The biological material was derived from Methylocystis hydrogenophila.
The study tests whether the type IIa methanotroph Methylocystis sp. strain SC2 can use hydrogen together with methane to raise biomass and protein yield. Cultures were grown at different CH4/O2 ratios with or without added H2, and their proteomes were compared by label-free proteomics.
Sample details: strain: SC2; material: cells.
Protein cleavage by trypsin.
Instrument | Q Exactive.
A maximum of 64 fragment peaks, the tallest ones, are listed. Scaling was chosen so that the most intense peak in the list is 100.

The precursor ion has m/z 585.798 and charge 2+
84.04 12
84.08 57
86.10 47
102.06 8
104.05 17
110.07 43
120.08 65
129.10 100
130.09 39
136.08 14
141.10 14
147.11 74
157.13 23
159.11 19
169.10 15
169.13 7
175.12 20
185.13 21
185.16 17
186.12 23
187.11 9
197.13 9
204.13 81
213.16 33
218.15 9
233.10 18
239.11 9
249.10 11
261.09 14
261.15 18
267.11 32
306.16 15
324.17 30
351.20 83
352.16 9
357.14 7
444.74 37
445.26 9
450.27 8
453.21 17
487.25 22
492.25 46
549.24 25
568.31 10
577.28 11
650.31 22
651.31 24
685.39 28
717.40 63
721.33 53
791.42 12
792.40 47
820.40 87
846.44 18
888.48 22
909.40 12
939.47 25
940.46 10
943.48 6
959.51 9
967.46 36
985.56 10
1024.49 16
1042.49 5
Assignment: RYGGDTAVFGK (very high)
Modified residues: none; Elemental formula: C52H79N15O16; Explained intensity: 51%; Precursor neutral mass: 1169.581 Da
Peak identities:
- 147.11: y1 +K
- 204.13: y2 +G
- 351.20: y3 +F
- 450.27: y4 +V
- 261.15: y5^2 +A
- 549.24: b5
- 721.33: b7 +TA
- 820.40: b8 +V
- 967.46: b9 +F
- 1024.49: b10 +G
- 129.10: y1-H2O
- 130.09: y1-NH3
- 186.12: y2-H2O
- 187.11: y2-NH3
- 352.16: b7-H2O^2
- 792.40: a8
- 939.47: a9
- 577.28: prec-NH3^2
- 84.08: Imm-K-NH3
- 120.08: Imm-F
- 136.08: Imm-Y